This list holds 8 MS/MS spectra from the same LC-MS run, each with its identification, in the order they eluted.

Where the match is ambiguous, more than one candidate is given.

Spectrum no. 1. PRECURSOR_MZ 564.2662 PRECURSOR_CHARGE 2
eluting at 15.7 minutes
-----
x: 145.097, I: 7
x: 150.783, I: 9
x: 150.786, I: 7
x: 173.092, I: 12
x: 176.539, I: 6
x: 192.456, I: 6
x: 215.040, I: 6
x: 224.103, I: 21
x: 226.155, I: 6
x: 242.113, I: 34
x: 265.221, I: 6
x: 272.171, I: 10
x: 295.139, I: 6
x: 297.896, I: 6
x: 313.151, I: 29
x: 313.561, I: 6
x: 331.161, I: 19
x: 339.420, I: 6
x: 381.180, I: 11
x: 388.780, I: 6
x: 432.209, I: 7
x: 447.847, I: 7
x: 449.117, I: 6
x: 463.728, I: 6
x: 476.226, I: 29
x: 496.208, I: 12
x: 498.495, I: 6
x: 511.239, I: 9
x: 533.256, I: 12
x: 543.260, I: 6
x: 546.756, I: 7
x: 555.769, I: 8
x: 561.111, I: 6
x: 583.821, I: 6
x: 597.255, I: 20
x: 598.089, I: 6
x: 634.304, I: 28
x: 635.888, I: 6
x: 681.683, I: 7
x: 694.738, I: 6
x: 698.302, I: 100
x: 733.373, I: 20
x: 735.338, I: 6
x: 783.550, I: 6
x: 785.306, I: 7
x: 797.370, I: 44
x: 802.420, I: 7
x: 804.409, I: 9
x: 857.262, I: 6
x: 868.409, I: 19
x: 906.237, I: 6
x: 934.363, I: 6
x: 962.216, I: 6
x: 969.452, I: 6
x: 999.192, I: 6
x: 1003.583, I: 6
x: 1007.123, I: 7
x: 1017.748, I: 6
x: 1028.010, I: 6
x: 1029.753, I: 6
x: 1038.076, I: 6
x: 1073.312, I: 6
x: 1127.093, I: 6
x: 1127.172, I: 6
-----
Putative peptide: ASTAVTTDM(ox)SK
Conf.: 99%
Precursor neutral mass: 1126.518 Da
Fragment matches: {"internal-TA-CO": 145.097, "internal-TA": 173.092, "b3-H2O": 242.113, "b4-H2O": 313.151, "b4": 331.161, "y3": 381.180, "y4-CH4SO": 432.209, "y9-H2O 2+": 476.226, "y4": 496.208, "y5-CH4SO": 533.256, "y5": 597.255, "y6-CH4SO": 634.304, "y6": 698.302, "y7-CH4SO": 733.373, "y7": 797.370, "y8-CH4SO": 804.409, "y8": 868.409, "y9": 969.452}

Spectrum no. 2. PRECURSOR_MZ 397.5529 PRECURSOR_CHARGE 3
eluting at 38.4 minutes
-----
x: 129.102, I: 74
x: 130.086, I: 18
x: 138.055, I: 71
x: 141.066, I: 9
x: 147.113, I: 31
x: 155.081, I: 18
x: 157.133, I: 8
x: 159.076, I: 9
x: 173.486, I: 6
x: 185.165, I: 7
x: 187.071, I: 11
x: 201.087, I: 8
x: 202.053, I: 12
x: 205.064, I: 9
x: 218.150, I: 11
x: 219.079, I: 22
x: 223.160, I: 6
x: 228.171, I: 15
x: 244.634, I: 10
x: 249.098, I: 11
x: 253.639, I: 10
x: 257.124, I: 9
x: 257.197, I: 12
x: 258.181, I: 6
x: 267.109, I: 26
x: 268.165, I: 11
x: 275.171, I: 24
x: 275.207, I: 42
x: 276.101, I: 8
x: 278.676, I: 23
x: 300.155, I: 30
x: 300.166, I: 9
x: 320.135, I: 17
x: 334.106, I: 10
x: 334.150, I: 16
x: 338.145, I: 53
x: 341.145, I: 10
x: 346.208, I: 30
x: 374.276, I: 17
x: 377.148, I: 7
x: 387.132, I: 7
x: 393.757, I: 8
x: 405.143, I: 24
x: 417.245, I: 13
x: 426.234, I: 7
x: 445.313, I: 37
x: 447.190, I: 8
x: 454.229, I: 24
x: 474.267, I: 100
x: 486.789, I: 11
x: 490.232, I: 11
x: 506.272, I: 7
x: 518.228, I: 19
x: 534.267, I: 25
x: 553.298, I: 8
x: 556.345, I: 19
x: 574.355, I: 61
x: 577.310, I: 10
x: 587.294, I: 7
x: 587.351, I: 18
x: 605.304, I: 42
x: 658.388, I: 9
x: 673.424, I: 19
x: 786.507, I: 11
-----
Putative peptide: AM(ox)GELVEAVKK
Conf.: 99%
Precursor neutral mass: 1189.637 Da
Fragment matches: {"y1-H2O": 129.102, "y1-NH3": 130.086, "y1": 147.113, "b2-CH4SO": 155.081, "b2": 219.079, "y4 2+": 223.160, "y2-H2O": 257.197, "y2-NH3": 258.181, "y2": 275.207, "b3": 276.101, "y5-H2O 2+": 278.676, "internal-GEL": 300.155, "internal-M(ox)GE": 334.106, "b4-CH4SO": 341.145, "y3": 374.276, "a4": 377.148, "b4-H2O": 387.132, "y7 2+": 393.757, "b4": 405.143, "y4": 445.313, "internal-M(ox)GEL": 447.190, "b5-CH4SO": 454.229, "y9 2+": 486.789, "a5": 490.232, "b5": 518.228, "b6-CH4SO": 553.298, "y5-H2O": 556.345, "y5": 574.355, "y6": 673.424, "y7": 786.507}

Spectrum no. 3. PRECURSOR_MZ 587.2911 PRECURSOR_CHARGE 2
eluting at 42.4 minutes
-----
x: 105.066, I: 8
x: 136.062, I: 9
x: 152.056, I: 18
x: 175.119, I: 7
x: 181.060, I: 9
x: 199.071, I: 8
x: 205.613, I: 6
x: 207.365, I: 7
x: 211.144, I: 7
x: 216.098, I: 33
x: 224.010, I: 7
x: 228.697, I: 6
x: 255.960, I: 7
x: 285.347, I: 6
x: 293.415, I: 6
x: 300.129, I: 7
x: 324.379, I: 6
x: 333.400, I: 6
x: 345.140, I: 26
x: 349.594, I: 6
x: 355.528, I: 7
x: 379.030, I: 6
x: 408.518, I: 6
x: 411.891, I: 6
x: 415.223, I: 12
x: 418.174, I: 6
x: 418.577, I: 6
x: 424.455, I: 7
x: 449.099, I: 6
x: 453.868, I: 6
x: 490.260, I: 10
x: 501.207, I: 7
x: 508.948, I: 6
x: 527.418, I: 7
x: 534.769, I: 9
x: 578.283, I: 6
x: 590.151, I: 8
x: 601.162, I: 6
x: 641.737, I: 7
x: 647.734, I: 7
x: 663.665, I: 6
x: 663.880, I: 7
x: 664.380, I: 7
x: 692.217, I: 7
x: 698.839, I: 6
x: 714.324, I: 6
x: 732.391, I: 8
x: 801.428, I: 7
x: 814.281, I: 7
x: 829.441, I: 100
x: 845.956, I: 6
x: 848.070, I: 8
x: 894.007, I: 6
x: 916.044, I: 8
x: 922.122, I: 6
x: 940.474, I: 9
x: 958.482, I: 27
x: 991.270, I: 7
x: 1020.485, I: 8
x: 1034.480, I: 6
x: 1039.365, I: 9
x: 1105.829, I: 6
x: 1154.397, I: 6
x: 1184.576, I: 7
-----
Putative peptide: SQEPLEESVR
Conf.: 99%
Precursor neutral mass: 1172.568 Da
Fragment matches: {"y1": 175.119, "b2-NH3": 199.071, "internal-PL": 211.144, "b2": 216.098, "b3": 345.140, "y7 2+": 415.223, "y4": 490.260, "y9-H2O 2+": 534.769, "prec-H2O 2+": 578.283, "y6": 732.391, "y7": 829.441, "y8-H2O": 940.474, "y8": 958.482}

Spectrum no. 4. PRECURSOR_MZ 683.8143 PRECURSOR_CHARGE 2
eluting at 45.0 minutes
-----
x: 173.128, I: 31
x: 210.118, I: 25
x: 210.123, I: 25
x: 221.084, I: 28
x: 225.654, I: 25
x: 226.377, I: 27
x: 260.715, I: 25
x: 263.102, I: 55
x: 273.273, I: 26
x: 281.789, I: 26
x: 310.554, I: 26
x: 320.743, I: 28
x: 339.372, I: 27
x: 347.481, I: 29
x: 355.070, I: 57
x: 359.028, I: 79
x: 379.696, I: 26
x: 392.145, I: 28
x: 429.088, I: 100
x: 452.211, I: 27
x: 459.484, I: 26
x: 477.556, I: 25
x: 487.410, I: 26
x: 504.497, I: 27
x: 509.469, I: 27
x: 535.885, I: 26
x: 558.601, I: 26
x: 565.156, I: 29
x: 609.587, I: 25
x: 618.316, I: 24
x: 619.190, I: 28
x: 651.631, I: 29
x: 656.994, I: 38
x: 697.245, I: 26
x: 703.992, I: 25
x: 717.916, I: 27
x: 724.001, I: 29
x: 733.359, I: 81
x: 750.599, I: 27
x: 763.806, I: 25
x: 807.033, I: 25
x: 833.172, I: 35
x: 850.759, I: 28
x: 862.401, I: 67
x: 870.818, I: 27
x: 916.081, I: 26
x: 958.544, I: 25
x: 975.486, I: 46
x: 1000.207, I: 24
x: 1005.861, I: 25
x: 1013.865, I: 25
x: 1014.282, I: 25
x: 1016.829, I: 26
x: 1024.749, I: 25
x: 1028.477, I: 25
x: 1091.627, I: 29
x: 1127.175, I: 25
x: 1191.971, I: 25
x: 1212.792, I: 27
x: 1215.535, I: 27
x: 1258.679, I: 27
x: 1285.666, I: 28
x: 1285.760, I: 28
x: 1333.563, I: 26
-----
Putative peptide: FDELEGGGAGTTGR
Conf.: 90%
Precursor neutral mass: 1365.614 Da
Fragment matches: {"b2": 263.102, "b3": 392.145, "y9": 733.359, "y10": 862.401, "y11": 975.486}

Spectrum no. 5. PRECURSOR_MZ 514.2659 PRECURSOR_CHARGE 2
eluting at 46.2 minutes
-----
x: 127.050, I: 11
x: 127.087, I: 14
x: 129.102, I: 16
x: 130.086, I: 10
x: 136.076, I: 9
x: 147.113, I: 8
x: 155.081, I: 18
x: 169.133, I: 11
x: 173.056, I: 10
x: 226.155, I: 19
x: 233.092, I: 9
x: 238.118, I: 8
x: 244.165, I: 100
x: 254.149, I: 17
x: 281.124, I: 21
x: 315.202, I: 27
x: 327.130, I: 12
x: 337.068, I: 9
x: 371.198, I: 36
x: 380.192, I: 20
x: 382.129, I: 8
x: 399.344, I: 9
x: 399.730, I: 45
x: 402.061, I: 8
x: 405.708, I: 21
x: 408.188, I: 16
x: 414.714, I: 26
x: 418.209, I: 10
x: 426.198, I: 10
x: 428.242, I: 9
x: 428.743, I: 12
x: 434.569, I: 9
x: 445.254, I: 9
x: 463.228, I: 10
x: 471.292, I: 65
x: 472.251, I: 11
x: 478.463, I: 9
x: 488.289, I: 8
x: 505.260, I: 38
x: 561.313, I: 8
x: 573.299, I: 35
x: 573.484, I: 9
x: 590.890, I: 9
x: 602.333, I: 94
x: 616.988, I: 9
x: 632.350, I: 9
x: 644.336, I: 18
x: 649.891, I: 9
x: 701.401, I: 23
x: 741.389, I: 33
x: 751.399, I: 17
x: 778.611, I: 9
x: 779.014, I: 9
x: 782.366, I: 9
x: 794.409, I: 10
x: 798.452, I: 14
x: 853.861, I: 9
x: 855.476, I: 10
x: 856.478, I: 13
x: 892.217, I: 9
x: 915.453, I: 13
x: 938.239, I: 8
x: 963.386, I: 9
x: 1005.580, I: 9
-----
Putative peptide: GDGPVMGVAPK
Conf.: 99%
Precursor neutral mass: 1026.517 Da
Fragment matches: {"internal-GP-CO": 127.087, "y1-H2O": 129.102, "y1-NH3": 130.086, "y1": 147.113, "internal-GP": 155.081, "b2": 173.056, "y2-H2O": 226.155, "y2": 244.165, "internal-GPV": 254.149, "y3": 315.202, "b4": 327.130, "y8 2+": 399.730, "b5-H2O": 408.188, "b5": 426.198, "y9 2+": 428.242, "y5": 471.292, "prec-H2O 2+": 505.260, "y6": 602.333, "y7": 701.401, "y8": 798.452, "y9": 855.476}

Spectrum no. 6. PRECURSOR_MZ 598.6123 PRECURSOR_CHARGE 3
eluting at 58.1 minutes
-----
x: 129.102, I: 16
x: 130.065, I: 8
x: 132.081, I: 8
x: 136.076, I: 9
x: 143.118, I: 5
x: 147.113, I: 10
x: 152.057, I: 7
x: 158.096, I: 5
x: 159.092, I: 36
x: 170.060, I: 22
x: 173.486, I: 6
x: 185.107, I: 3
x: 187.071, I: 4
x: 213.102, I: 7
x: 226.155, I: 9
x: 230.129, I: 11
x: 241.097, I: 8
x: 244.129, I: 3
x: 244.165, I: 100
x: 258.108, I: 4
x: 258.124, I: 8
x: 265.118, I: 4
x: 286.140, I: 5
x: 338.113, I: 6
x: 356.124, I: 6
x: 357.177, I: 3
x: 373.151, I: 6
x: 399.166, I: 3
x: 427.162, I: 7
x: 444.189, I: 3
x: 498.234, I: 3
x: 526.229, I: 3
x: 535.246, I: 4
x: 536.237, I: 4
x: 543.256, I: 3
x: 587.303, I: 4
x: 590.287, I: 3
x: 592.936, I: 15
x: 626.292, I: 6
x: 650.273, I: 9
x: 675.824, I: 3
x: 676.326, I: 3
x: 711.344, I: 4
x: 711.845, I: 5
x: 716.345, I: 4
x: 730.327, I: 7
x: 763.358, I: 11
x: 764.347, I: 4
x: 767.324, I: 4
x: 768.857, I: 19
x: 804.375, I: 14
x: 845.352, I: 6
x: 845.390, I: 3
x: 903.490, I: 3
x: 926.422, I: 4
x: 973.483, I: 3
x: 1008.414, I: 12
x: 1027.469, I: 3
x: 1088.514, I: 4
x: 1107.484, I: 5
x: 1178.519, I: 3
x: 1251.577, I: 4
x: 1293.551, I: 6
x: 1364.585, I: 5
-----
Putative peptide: WADAVYDKEEVEDPK
Conf.: 99%
Precursor neutral mass: 1792.815 Da
Fragment matches: {"y1-H2O": 129.102, "imm Y": 136.076, "y1": 147.113, "imm W": 159.092, "internal-AD": 187.071, "y2-H2O": 226.155, "a2": 230.129, "internal-DK": 244.129, "y2": 244.165, "internal-ADA": 258.108, "b2": 258.124, "internal-DAV": 286.140, "internal-ADAV": 357.177, "b3": 373.151, "b4": 444.189, "internal-YDKE": 536.237, "b5": 543.256, "y5": 587.303, "prec-NH3 3+": 592.936, "y10 2+": 626.292, "y11 2+": 675.824, "y11 2+ isotope": 676.326, "y12 2+": 711.344, "y12 2+ isotope": 711.845, "y6": 716.345, "b13-NH3 2+": 767.324, "y13 2+": 768.857, "y14 2+": 804.375, "y7": 845.390, "y8": 973.483, "y9": 1088.514, "y10": 1251.577}

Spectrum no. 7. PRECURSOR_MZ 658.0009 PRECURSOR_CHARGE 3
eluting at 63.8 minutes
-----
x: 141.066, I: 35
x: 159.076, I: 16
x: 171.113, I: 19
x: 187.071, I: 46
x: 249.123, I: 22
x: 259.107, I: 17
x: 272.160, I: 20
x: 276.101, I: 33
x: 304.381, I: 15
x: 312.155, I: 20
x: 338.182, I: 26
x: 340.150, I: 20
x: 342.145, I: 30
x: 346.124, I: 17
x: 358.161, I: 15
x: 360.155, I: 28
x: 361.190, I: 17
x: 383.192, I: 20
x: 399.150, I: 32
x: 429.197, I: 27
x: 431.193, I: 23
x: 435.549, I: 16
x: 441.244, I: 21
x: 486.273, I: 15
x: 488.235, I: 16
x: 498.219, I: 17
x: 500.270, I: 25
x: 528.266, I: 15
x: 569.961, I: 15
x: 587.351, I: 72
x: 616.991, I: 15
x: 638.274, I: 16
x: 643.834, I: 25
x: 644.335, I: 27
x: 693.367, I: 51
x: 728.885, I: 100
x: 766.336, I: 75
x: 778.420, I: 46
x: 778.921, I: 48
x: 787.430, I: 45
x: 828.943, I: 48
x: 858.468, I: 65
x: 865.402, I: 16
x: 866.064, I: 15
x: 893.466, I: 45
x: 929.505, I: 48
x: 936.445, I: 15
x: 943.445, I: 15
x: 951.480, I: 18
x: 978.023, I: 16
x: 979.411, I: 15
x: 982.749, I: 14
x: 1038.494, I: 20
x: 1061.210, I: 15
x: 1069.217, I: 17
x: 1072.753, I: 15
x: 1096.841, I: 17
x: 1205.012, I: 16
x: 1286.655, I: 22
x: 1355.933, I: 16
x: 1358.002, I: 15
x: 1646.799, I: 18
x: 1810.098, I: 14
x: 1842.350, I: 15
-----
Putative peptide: ADETVAVEEVAAAEPASGKK
Conf.: 99%
Precursor neutral mass: 1970.981 Da
Fragment matches: {"a2": 159.076, "internal-VA": 171.113, "b2": 187.071, "internal-TVA": 272.160, "internal-VEE-H2O": 340.150, "internal-DET": 346.124, "internal-VEE": 358.161, "b4-H2O": 399.150, "internal-AVEE": 429.197, "internal-PASGK": 441.244, "b5-H2O": 498.219, "y6": 587.351, "y13 2+": 643.834, "y13 2+ isotope": 644.335, "y14 2+": 693.367, "y15 2+": 728.885, "y16 2+": 778.420, "y16 2+ isotope": 778.921, "y8": 787.430, "y17 2+": 828.943, "y9": 858.468, "y18 2+": 893.466, "y10": 929.505, "y13": 1286.655}

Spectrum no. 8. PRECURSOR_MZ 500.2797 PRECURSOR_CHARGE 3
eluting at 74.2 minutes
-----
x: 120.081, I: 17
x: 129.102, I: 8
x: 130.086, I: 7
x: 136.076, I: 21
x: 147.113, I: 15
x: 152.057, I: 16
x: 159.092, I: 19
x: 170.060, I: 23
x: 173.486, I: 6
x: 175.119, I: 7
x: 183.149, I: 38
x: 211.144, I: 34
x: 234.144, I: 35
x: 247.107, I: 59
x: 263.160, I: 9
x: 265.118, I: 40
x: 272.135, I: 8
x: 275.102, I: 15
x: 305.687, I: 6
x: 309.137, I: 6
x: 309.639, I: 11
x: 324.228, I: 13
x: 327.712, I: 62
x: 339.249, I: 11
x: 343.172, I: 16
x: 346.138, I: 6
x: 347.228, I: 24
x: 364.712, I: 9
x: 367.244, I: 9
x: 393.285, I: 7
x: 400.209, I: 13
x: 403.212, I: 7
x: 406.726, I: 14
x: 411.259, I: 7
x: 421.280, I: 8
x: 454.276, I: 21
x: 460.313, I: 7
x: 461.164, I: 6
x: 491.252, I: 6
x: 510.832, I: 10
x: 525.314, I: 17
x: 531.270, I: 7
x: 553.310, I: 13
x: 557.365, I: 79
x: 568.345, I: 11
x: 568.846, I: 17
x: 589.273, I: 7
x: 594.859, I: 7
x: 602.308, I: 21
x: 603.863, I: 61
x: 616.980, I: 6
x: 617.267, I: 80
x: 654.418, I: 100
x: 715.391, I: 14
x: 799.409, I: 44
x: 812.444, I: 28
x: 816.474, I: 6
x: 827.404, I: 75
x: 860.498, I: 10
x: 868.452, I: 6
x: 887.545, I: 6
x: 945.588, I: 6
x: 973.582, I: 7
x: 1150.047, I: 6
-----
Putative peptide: EYADRPLPPILSK
Conf.: 99%
Precursor neutral mass: 1497.817 Da
Fragment matches: {"y1-H2O": 129.102, "y1-NH3": 130.086, "imm Y": 136.076, "y1": 147.113, "internal-PL-CO": 183.149, "internal-PL": 211.144, "y2": 234.144, "a2": 265.118, "internal-DR": 272.135, "b2-H2O": 275.102, "b5-H2O 2+": 309.137, "internal-PIL": 324.228, "y6 2+": 327.712, "internal-ADR": 343.172, "b3-H2O": 346.138, "y3": 347.228, "internal-RPL": 367.244, "internal-PILS": 411.259, "internal-LPPI": 421.280, "y4": 460.313, "b4-H2O": 461.164, "y9 2+": 510.832, "y5": 557.365, "y10 2+": 568.345, "y11-H2O 2+": 594.859, "y11 2+": 603.863, "b5-H2O": 617.267, "y6": 654.418, "b7-H2O": 827.404}

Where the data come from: The sample was obtained from Chlamydomonas reinhardtii. Experimental condition: material: soluble secretome of mating gametes; extract: SDS-PAGE gel slice, tryptic digest. Digestion: trypsin. The data come from Orbitrap Fusion.